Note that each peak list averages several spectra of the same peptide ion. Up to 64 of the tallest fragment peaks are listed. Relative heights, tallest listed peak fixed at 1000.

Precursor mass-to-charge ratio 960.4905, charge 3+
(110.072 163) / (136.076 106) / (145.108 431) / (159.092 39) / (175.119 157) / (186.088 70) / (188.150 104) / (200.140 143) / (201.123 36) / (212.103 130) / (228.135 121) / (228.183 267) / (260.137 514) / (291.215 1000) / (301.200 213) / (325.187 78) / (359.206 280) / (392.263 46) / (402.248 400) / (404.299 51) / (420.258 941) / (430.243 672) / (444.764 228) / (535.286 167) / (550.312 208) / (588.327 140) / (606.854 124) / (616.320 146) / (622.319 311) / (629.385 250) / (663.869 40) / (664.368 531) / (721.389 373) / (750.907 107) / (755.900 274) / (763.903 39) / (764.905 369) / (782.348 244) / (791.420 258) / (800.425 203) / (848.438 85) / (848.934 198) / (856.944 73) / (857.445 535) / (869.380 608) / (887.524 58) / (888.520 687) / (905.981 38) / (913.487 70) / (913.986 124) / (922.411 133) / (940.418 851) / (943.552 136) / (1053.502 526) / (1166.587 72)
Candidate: [iTRAQ4plex]-DVAWK[iTRAQ4plex]PNLDNSANIIASC[Carbamidomethyl]SDEK[iTRAQ4plex]
Probability: 0.99
Modifications: an iTRAQ 4-plex tag on the N-terminus, an iTRAQ 4-plex tag on K5, carbamidomethylation on C18 and an iTRAQ 4-plex tag on K22; Intensity explained: 88%; Stretches of unproven order: P6-N7
Assigned peaks: 291.215 -> y1, 420.258 -> y2, 535.286 -> y3, 622.319 -> y4, 782.348 -> y5, 869.380 -> y6, 940.418 -> y7, 1053.502 -> y8, 1166.587 -> y9, 260.137 -> b1, 359.206 -> b2, 430.243 -> b3, 616.320 -> b4, 888.520 -> b5, 444.764 -> b5++, 550.312 -> b7++, 606.854 -> b8++, 664.368 -> b9++, 721.389 -> b10++, 764.905 -> b11++, 800.425 -> b12++, 857.445 -> b13++, 913.986 -> b14++, 922.411 -> y7-H2O, 755.900 -> b11-H2O++, 791.420 -> b12-H2O++, 848.438 -> b13-H2O++, 848.934 -> b13-NH3++, 402.248 -> a3, 588.327 -> a4, 186.088 -> internal AN, 200.140 -> internal NL-CO, 212.103 -> internal PN, 228.135 -> internal NL, 325.187 -> internal PNL, 629.385 -> internal VAWK[iTRAQ4plex], 159.092 -> imm W, 145.108 -> intact tag

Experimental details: The sample comes from Plasmodium falciparum. For these spectra the fragmentation method was HCD.